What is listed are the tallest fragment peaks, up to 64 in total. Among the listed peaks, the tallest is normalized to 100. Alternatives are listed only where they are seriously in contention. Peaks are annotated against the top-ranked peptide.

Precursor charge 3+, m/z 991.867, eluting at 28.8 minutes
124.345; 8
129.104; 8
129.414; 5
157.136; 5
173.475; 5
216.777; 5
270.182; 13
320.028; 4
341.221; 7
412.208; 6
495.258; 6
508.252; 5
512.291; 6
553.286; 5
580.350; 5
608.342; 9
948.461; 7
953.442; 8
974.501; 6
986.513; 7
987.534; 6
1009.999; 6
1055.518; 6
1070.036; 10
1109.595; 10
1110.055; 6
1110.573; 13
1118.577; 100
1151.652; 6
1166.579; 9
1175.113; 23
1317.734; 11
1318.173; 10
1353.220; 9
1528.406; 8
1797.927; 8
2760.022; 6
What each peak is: y10 at 1109.595, y19++ at 1070.036, y20++ at 1118.577, y21++ at 1175.113, b3 at 270.182, b4 at 341.221, b6 at 512.291, y21-NH3++ at 1166.579, b6-NH3 at 495.258, b7-NH3 at 608.342, b22-H2O++ at 1110.055, b22-NH3++ at 1110.573, a2 at 129.104
Sequence: GVIANGILPPNMPGYKQNPAGFKYDLAK
Conf.: 90%
Competing matches: n/a
Formula: C137H213N35O37S
Explained intensity: 58%
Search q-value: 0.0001
Organism: Acididesulfobacillus acetoxydans
Measured neutral mass: 2972.579 Da

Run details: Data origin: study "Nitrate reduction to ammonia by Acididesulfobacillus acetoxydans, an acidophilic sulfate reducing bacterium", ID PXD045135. Species sampled: Acididesulfobacillus acetoxydans. The sample: strain: DSM 29876; material: cells; medium: anoxic basal medium with glycerol and yeast extract; time: mid-exponential phase; treatment: nitrate as electron acceptor (20 mM nitrate). Protease: trypsin. Recorded with HCD fragmentation (instrument: Orbitrap Exploris 480).